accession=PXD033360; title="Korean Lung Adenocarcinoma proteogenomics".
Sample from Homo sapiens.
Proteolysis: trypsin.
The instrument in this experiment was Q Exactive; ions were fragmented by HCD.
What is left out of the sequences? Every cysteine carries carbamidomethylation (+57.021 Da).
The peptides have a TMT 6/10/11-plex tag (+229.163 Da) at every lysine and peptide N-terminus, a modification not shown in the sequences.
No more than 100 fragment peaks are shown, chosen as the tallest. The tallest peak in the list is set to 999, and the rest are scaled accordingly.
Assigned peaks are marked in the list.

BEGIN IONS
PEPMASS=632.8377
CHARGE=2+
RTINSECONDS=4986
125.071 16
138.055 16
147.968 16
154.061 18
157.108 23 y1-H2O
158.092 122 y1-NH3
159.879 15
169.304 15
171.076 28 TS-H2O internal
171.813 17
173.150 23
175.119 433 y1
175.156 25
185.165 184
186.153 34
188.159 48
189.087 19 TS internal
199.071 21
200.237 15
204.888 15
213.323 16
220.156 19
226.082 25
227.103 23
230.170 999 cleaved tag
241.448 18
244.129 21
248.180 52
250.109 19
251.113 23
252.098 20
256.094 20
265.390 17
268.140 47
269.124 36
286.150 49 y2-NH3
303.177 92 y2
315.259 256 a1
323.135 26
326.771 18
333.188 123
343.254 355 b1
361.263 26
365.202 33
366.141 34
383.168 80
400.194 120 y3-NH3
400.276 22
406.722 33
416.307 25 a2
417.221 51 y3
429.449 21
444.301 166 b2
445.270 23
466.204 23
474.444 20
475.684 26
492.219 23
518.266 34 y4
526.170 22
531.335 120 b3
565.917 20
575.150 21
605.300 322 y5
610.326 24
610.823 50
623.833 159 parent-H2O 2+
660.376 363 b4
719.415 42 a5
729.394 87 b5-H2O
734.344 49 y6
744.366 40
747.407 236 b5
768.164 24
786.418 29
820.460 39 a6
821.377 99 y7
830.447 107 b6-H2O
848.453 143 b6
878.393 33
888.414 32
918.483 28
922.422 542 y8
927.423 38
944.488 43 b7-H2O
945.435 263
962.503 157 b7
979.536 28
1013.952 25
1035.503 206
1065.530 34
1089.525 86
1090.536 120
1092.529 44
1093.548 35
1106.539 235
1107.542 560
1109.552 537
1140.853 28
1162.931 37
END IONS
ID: LTSESTNQR
Confidence: 0.99
Modifications: only the fixed ones | Cleavages seen: 8 of 8 | Residues the ladder does not order: none